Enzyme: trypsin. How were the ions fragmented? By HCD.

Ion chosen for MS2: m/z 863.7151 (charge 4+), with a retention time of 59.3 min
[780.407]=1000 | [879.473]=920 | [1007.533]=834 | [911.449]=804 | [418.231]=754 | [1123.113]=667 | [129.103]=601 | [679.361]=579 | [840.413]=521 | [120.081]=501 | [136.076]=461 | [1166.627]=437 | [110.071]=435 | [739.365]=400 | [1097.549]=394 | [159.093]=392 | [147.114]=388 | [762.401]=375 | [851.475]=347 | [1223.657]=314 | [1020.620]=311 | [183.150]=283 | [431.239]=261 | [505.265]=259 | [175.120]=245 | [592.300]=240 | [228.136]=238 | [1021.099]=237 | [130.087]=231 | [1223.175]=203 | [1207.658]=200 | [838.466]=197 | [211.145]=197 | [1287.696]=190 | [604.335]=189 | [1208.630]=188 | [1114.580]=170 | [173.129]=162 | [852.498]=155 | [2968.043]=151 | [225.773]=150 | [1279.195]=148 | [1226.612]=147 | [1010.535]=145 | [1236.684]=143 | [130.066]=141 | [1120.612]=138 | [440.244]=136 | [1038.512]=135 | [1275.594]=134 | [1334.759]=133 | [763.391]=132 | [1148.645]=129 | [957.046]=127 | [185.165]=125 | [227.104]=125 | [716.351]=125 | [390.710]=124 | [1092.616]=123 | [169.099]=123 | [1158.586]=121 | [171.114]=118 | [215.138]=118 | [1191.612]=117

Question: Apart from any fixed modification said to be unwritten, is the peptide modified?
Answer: None.

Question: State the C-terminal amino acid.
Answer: K (lysine).

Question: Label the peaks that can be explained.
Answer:
147.114: y1+ +K
418.231: y4+ +PSS
505.265: y5+ +S
592.300: y6+ +S
739.365: y7+ +F
840.413: y8+ +T
911.449: y9+ +A
1010.535: y10+ +V
1097.549: y11+ +S
1226.612: y12+ +E
1123.113: y20++
1166.627: y21++ +S
1223.175: y22++ +L
679.361: b5+
780.407: b6+ +T
390.710: b6++
879.473: b7+ +V
440.244: b7++
1007.533: b8+ +Q
1120.612: b9+ +L
1207.658: b10+ +S
604.335: b10++
851.475: b14++
129.103: y1-H2O+
130.087: y1-NH3+
1114.580: y20-NH3++
762.401: b6-H2O+
763.391: b6-NH3+
431.239: b7-H2O++
1287.696: b11-NH3+
171.114: internal VA
183.150: internal PL-CO
211.145: internal PL
228.136: internal VQ
120.081: F immonium
159.093: W immonium

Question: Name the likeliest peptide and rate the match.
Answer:
* RFFIDTVQLSPLQRPIKWESVATFSSPSSK	confident, 99%

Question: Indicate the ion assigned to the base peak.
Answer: Ion b6+ is the peak at m/z 780.407: the first 6 residues (RFFIDT), charge 1+.

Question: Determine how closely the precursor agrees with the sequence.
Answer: The m/z should be 863.7148 in theory, so the error is +0.4 ppm.

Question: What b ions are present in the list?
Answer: b5, b6, b7, b8, b9, b10 and b14.